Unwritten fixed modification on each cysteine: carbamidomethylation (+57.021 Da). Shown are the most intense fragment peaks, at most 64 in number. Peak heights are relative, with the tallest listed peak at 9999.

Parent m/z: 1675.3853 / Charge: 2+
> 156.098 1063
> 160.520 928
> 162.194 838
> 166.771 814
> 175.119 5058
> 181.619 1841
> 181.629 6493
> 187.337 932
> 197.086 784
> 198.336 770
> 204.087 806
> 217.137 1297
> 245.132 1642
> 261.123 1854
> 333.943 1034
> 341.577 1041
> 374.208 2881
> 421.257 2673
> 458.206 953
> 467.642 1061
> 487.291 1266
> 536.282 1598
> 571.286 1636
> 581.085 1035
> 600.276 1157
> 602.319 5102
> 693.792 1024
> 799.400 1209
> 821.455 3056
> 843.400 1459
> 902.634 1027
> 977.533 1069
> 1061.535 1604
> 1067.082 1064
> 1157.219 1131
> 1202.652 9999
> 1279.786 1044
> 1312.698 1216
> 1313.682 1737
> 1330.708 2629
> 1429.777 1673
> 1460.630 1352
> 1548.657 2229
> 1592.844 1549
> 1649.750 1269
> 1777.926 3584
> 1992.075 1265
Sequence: MLSQPYLLDPSITLGQYVQPQGVSVVDFVR
Confidence: fairly confident
PTMs: none | Formula: C153H241N37O45S | Theoretical neutral mass: 3348.7428 Da | Error: +4.0 ppm | Explained intensity: 59% | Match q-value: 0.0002 | Species: Cricetulus griseus | Observed mass: 3348.756 Da | Residues the ladder does not order: M1-L2, S3-D9, P10-I12, T13-L14, G15-Q16, P20-Q21, G22-V23, S24-V26, F28-V29
Fragment matches: 175.119 [y1], 217.137 [a2], 245.132 [b2], 261.123 [int(PY)], 374.208 [int(PYL)], 421.257 [y3], 487.291 [int(PYLL)], 536.282 [y4], 602.319 [int(PYLLD)], 821.455 [y7], 977.533 [y9], 1061.535 [b9], 1202.652 [y11], 1312.698 [y12-H2O], 1313.682 [y12-NH3], 1330.708 [y12], 1429.777 [y13], 1592.844 [y14], 1777.926 [y16], 1992.075 [y18]

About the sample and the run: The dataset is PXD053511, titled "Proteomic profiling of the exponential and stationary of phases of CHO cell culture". Sample origin: Cricetulus griseus. Recorded for this sample: strain: CHO-K1GS (non-antibody producing); material: cell pellet; medium: CD FortiCHO with 4 mM L-glutamine; treatment: cycloheximide before harvest; dose: 100 µg/ml for 5 min; time: 96 h (exponential phase). Protease used: trypsin. These are HCD spectra acquired on Orbitrap Eclipse.